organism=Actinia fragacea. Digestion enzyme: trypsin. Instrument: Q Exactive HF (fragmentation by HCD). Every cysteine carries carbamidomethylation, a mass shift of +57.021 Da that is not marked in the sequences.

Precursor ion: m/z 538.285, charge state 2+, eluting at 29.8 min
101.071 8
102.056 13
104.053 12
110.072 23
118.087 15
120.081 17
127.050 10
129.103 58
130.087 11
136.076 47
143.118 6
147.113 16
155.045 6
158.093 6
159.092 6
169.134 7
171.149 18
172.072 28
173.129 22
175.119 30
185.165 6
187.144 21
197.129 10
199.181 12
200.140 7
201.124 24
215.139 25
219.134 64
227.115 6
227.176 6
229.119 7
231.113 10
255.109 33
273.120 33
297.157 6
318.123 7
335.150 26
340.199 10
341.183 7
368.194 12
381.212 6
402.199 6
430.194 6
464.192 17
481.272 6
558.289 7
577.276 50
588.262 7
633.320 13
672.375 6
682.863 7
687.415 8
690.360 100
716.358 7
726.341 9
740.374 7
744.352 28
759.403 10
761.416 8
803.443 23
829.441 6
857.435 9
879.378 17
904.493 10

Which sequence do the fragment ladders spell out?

A precursor at m/z 538.285 with charge 2+ means a neutral mass of 1074.555 Da.

y series (read from the C-terminus; start 19.018, water plus a proton):
y1 175.119: +156.101 = R
y2 335.150: +160.031 = C(+57.02)
y3 464.192: +129.042 = E
y4 577.276: +113.084 = L/I
y5 690.360: +113.084 = L/I
y6 803.443: +113.083 = L/I
y7 904.493: +101.050 = T
Subtracting the last y ion from MH+: 171.07 = tentatively G + N, order unknown

With a proton (1.007) as the starting point, the b ladder from the N-terminus reads:
b2 172.072: +171.065 = tentatively G + N, order unknown
b3 273.120: +101.048 = T

Partial sequence: (171.065 Da)TLLLECR. L is written for L/I.

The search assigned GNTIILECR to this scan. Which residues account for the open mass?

- GN: calculated 171.064, observed 171.065
The peptide's calculated mass is 1074.549 Da.

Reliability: firm, 99%
Assignments: 102.056: imm(E) | 155.045: b2-NH3 | 158.093: y1-NH3 | 172.072: b2 | 175.119: y1 | 255.109: b3-H2O | 273.120: b3 | 318.123: y2-NH3 | 335.150: y2 | 368.194: b4-H2O | 464.192: y3 | 481.272: b5-H2O | 577.276: y4 | 690.360: y5 | 803.443: y6 | 904.493: y7